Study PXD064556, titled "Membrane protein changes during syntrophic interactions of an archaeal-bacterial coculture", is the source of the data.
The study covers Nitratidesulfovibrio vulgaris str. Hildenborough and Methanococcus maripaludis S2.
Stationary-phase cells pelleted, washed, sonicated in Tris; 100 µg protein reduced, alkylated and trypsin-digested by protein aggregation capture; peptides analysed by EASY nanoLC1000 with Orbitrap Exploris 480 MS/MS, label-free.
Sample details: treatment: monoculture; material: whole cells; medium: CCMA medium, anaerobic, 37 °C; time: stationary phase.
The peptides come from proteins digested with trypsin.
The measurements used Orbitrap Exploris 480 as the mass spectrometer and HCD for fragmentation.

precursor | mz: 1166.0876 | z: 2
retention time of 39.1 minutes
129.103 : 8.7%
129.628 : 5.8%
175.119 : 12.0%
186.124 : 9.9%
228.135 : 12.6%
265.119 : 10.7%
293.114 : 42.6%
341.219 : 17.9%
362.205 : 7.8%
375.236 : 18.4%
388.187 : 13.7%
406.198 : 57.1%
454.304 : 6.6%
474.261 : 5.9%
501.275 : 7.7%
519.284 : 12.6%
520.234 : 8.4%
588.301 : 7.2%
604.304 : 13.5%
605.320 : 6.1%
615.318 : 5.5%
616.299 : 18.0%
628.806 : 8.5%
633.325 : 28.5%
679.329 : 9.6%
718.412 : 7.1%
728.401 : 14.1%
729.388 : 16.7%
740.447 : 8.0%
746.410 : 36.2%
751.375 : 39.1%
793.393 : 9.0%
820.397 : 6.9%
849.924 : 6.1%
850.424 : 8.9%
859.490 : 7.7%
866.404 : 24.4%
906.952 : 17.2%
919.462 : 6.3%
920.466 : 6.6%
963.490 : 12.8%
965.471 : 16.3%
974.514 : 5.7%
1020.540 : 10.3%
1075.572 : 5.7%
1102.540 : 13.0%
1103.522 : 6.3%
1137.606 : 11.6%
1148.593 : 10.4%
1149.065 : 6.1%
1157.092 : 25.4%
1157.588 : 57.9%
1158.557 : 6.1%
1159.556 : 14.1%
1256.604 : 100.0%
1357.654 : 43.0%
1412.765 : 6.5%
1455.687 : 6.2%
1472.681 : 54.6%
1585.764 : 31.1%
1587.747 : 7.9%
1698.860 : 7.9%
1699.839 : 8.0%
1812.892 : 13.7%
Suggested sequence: EYLINLIDTPGHVDFGGDVTR
ID confidence: 0.99
Modifications: none
Mass error: +2.7 ppm
Matched intensity: 84%
Bonds covered: 16 of 20
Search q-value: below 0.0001
From protein: Elongation factor 2 (fusA, Q6LXI2)
Position in protein: 87-107
Organism: Methanococcus maripaludis
Order not fixed by the main ion series: E1-Y2, G16-D18, V19-T20
Peaks accounted for: [(175.119, "y1"), (228.135, "int. IN"), (265.119, "a2"), (293.114, "b2"), (341.219, "int. LIN"), (375.236, "y3"), (388.187, "b3-H2O"), (406.198, "b3"), (454.304, "int. LINL"), (501.275, "b4-H2O"), (519.284, "b4"), (604.304, "y6"), (615.318, "b5-H2O"), (616.299, "b5-NH3"), (628.806, "y12^2"), (633.325, "b5"), (679.329, "y13^2"), (718.412, "a6"), (728.401, "b6-H2O"), (729.388, "b6-NH3"), (746.410, "b6"), (751.375, "y7"), (793.393, "y15^2"), (849.924, "y16^2"), (850.424, "y16^2+i"), (859.490, "b7"), (866.404, "y8"), (906.952, "y17^2"), (963.490, "y18^2"), (965.471, "y9"), (974.514, "b8"), (1075.572, "b9"), (1102.540, "y10"), (1157.092, "precursor-H2O^2"), (1157.588, "precursor-H2O^2+i"), (1159.556, "y11"), (1256.604, "y12"), (1357.654, "y13"), (1472.681, "y14"), (1585.764, "y15"), (1698.860, "y16"), (1812.892, "y17")]